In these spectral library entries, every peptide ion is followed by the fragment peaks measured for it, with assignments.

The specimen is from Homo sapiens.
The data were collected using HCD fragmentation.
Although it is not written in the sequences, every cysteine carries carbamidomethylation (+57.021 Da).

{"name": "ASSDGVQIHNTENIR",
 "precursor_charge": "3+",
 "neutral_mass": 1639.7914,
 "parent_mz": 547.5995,
 "mz": [110.071,113.070,129.065,129.101,131.080,147.075,157.059,157.096,159.075,175.070,175.117,197.127,203.065,214.153,215.137,224.065,228.096,228.132,242.075,251.148,252.107,260.085,272.121,285.153,288.200,295.137,313.147,331.159,341.142,359.153,400.180,402.242,433.212,433.709,442.220,487.210,498.760,531.284,544.778,545.273,549.238,553.784,554.280,562.789,612.323,632.329,640.833,689.836,698.346,698.847,728.363,729.346,732.857,733.357,741.861,742.363,746.372,785.375,785.876,866.406,883.430,996.513,1107.549,1124.571],
 "i": [0.175,0.132,0.057,0.108,0.381,0.053,0.146,0.068,0.316,0.068,0.165,0.051,0.085,0.050,0.051,0.054,0.090,0.085,0.205,0.069,0.048,0.143,0.077,0.180,0.058,0.106,0.155,0.089,0.051,0.073,0.059,0.165,0.057,0.063,0.343,0.050,0.123,0.128,0.063,0.104,0.062,0.273,0.431,0.084,0.116,0.364,0.352,0.070,0.148,0.160,0.055,0.129,0.050,0.085,0.201,0.210,0.773,0.056,0.065,0.093,1.000,0.355,0.068,0.180],
 "assignment": ["immonium H","","","int. GV-CO","a2","int. SS-CO","int. SS-H2O","int. GV","b2","int. SS","y1","","int. SD","","","","b3-H2O","int. VQ","int. SDG-H2O","int. IH","int. HN","int. SDG","int. DGV","int. GVQ","y2","","","","","int. SDGV","int. DGVQ","y3","y7-H2O++","y7-NH3++","y7++","","y8++","y4","","","","y9-H2O++","y9-NH3++","y9++","y10++","y5","y11++","y12-NH3++","y12++","y12++ 13C","y6-H2O","y6-NH3","y13-H2O++","y13-H2O++ 13C","y13++","y13++ 13C","y6","y14++","y14++ 13C","y7-NH3","y7","y8","y9-NH3","y9"]}
Estimated confidence: 99%